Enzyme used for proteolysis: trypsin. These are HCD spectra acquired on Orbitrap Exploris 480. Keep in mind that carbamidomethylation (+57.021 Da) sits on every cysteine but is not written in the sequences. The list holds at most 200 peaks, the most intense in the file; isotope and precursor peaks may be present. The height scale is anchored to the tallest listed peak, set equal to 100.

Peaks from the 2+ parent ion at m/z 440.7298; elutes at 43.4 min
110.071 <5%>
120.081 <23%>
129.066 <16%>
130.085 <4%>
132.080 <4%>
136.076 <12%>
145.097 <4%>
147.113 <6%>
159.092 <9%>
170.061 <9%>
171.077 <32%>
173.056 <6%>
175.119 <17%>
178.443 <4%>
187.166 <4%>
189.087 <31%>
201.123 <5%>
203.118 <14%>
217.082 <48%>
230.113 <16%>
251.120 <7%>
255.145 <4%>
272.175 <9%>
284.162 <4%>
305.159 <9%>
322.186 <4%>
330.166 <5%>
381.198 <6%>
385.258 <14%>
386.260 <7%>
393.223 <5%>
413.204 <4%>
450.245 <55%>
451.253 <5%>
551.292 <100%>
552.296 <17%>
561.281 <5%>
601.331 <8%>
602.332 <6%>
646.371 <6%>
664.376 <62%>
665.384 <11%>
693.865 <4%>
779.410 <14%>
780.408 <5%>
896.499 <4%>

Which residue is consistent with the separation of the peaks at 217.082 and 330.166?
A residue mass of 113.084, that of leucine or isoleucine (L/I), matches the observed gap of 113.084.

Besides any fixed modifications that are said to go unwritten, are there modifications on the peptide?
The answer is no.

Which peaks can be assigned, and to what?
175.119: y1, 322.186: y2, 393.223: y3, 450.245: y4, 551.292: y5, 664.376: y6, 779.410: y7, 217.082: b2, 330.166: b3, 305.159: y2-17, 646.371: y6-18, 381.198: y7-18^2, 413.204: b4-18, 189.087: a2, 129.066: internal GA, 230.113: internal TGA, 120.081: imm. F, 451.253: y4 M+1, 552.296: y5 M+1, 665.384: y6 M+1, 780.408: y7 M+1

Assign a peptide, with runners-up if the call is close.
* TDLTGAFR, probability 0.99